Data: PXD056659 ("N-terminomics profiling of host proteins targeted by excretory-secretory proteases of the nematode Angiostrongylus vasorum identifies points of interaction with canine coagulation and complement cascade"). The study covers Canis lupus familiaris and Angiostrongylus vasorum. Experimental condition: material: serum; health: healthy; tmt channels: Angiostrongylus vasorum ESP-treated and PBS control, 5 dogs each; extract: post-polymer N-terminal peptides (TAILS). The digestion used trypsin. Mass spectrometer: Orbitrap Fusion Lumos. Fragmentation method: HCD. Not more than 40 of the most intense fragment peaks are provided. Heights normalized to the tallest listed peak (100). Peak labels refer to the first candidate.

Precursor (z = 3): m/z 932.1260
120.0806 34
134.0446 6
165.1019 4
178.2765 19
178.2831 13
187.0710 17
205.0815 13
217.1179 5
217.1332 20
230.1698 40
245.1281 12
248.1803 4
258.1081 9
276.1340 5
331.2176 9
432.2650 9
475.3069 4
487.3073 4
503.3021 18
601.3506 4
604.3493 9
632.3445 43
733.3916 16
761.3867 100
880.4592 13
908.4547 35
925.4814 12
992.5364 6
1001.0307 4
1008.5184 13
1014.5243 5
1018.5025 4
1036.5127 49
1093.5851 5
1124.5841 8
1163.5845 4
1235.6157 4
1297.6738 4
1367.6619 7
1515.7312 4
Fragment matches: b5 at 761.3867, b7 at 1036.5127, b4 at 632.3445, whole tag at 230.1698, b6 at 908.4547, immonium F at 120.0806, internal PF-CO at 217.1332, b3 at 503.3021, y2-H2O at 187.0710, a5 at 733.3916, a7 at 1008.5184, y2 at 205.0815, a6 at 880.4592, internal PF at 245.1281, b2 at 432.2650, a4 at 604.3493, internal AGE at 258.1081, b1 at 331.2176, y9 at 1124.5841, y11 at 1367.6619, y1 at 134.0446, internal PFFNEK[TMT6plex] at 992.5364, b13²⁺ at 1014.5243, internal FQ at 276.1340, internal NEK[TMT6plex] at 601.3506, y10-H2O at 1235.6157, a3 at 475.3069, internal EK[TMT6plex] at 487.3073, b7-H2O at 1018.5025
Sequences that fit:
1. [TMT6plex]-TTAEEFQPFFNEK[TMT6plex]TFGAGEAD, 99%
Explained intensity: 87%
Backbone bonds with an ion: 12 of 20
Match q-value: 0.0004
Protein: Prothrombin (F2, A0A8C0SEK6)
Protein positions: 314-334
Observed mass: 2793.356 Da
Termini: one end was not made by the enzyme
Order not fixed by the main ion series: P8-F10, N11-E12, T14-E19